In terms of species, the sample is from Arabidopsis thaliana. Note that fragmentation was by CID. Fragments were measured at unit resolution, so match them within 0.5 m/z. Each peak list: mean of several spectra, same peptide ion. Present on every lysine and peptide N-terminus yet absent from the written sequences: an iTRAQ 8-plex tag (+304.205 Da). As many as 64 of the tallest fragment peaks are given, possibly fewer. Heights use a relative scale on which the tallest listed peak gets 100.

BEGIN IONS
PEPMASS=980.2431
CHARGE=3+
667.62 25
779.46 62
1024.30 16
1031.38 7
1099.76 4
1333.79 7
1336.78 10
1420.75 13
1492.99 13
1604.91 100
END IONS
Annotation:
667.62	y9++
779.46	y4+
1024.30	b16++
1031.38	b7+
1420.75	b10+
1604.91	b12+
Best match: SPLSVNEIIYALPMLTILTNK
Estimated confidence: 0.60
Could also be: something unlisted (confidence 0.40)